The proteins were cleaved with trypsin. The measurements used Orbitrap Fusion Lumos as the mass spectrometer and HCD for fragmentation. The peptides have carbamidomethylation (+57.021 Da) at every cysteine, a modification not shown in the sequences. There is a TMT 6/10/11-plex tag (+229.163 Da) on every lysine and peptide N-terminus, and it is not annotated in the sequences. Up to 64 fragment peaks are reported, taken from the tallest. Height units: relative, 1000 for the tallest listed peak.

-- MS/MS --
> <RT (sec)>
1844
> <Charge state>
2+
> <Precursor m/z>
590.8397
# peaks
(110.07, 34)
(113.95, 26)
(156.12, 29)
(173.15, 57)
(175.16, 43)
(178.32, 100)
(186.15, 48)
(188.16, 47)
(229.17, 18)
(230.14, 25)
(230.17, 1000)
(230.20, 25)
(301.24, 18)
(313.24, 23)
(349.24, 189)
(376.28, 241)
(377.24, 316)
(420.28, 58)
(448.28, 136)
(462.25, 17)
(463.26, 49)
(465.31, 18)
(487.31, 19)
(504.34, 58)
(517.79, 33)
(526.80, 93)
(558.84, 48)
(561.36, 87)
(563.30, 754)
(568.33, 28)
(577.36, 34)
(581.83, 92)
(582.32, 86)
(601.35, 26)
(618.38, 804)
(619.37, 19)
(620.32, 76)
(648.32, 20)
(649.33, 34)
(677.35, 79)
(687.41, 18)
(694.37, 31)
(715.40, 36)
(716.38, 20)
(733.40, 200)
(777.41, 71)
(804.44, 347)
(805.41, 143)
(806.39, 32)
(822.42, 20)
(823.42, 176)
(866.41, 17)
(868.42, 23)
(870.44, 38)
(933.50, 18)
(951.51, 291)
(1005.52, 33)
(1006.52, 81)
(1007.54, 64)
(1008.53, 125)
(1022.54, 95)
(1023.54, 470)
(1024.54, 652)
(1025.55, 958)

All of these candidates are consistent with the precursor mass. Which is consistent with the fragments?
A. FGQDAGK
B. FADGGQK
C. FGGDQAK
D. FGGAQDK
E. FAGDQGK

The answer is FADGGQK, option B. Matched b and y ion counts: 7 for A, 12 for B, 4 for C, 5 for D and 8 for E.

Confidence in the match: 0.99
Annotation: 376.28 y1+; 504.34 y2+; 561.36 y3+; 618.38 y4+; 733.40 y5+; 804.44 y6+; 377.24 b1+; 448.28 b2+; 563.30 b3+; 620.32 b4+; 677.35 b5+; 805.41 b6+; 487.31 y2-NH3+; 601.35 y4-NH3+; 716.38 y5-NH3+; 349.24 a1+; 420.28 a2+; 777.41 a6+; 581.83 p-H2O++; 582.32 p-NH3++; 230.17 whole tag